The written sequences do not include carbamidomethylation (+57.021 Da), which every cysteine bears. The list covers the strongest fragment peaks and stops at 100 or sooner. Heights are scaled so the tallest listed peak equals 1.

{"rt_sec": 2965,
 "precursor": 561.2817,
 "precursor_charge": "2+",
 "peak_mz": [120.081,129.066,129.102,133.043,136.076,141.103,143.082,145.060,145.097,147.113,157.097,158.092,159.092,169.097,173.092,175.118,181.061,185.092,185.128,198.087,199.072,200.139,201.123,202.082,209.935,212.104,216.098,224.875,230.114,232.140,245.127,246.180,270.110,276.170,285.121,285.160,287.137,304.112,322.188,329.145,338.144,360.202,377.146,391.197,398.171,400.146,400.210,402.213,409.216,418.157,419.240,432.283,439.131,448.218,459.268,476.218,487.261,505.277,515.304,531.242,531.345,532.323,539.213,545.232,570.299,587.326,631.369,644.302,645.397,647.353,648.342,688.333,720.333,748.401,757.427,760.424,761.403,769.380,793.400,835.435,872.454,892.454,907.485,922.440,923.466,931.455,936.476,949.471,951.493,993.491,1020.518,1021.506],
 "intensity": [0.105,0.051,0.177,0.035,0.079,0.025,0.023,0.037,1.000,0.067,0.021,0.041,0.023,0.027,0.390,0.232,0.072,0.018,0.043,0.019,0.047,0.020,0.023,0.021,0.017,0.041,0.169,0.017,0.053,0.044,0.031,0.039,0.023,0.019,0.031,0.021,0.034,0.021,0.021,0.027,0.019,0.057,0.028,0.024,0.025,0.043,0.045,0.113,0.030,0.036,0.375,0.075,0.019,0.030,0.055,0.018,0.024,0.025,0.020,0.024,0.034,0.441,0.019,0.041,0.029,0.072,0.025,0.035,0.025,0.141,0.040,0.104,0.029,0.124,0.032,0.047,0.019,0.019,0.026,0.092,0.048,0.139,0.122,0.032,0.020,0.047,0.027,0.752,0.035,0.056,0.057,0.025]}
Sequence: TAGGSTDIPFR (0.99)
Elemental formula: C48H76N14O17 | Calculated mass: 1120.5513 Da | Matched intensity: 63% | Backbone bonds with an ion: 10 of 10 | Protein match: Extra-cytoplasmic Solute Receptor (bug, Q1LMA5) | Protein positions: 45-55 | Taxon: Cupriavidus metallidurans
Fragment annotation:
175.12  y1
322.19  y2
419.24  y3
532.32  y4
647.35  y5
748.40  y6
835.44  y7
892.45  y8
949.47  y9
1020.52  y10
173.09  b2
230.11  b3
287.14  b4
158.09  y1-NH3
402.21  y3-NH3
515.30  y4-NH3
409.22  y7-H2O++
931.46  y9-H2O
212.10  b3-H2O
145.10  a2
129.07  int(AG)
145.06  int(GS)
202.08  int(GGS)
245.13  int(PF)
304.11  int(STD)
120.08  immonium F

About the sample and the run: Source organism: Cupriavidus metallidurans CH34. The sample: medium: Tris-buffered mineral salt medium with sodium gluconate. Enzyme used for proteolysis: trypsin. The spectra come from Orbitrap Exploris 480, and fragmentation was by HCD.